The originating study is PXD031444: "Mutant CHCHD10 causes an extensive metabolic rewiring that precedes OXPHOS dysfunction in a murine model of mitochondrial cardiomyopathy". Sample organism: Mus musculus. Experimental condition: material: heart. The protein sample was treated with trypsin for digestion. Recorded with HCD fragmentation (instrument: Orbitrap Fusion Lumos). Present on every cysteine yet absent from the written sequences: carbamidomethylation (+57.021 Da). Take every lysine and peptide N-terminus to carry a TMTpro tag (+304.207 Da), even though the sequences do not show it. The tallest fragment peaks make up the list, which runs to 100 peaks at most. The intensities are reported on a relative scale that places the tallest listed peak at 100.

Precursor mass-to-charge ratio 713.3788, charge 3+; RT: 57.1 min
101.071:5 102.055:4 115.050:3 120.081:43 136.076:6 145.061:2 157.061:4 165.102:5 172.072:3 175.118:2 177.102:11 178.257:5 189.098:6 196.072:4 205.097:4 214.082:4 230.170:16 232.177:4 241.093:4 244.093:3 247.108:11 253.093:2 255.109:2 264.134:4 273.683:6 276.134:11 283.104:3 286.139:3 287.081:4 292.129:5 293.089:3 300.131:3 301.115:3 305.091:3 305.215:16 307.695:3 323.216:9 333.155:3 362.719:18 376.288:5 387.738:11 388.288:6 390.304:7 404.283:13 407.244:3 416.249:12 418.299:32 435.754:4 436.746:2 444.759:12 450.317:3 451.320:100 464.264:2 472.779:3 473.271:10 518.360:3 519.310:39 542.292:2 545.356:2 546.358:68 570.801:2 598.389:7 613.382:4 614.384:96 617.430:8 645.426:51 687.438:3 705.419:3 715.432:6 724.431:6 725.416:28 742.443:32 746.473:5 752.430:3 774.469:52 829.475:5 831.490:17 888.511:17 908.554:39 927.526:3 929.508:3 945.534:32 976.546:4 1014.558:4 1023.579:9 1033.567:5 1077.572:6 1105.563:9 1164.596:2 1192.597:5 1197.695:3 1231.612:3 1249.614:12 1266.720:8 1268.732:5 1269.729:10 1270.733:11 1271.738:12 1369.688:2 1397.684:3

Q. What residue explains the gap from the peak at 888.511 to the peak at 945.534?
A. The spacing comes out at 57.023. That corresponds to glycine (G), residue mass 57.021.

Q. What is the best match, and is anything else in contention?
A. LQVEGGGCSGFQYK
Chance of being right: 0.99
Could also be: nothing close

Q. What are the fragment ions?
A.
101.071 → Q immonium
102.055 → E immonium
115.050 → internal GG
120.081 → F immonium
136.076 → Y immonium
145.061 → internal SG
172.072 → internal GGG
177.102 → internal GF-CO
205.097 → internal GF
244.093 → internal EGG
264.134 → internal QY-CO
276.134 → internal FQ
286.139 → internal VEG
287.081 → internal GCS-H2O
292.129 → internal QY
301.115 → internal EGGG
305.091 → internal GCS
305.215 → whole tag
307.695 → y2^2
333.155 → internal GFQ
390.304 → a1
418.299 → b1
436.746 → y4-NH3^2
451.320 → y1
518.360 → a2
546.358 → b2
614.384 → y2
617.430 → a3
645.426 → b3
724.431 → y3-H2O
725.416 → y3-NH3
742.443 → y3
746.473 → a4
774.469 → b4
831.490 → b5
888.511 → b6
927.526 → b7-H2O
929.508 → y5-NH3
945.534 → b7
1033.567 → y6
1077.572 → a8
1105.563 → b8
1164.596 → a9
1192.597 → b9
1231.612 → b10-H2O
1249.614 → b10
Probable second peptide in the scan: VDPVNFK [z=2] - b2 519.310, y2 598.389, b4 715.432, b5 829.475, y5 908.554, b6 976.546, y6 1023.579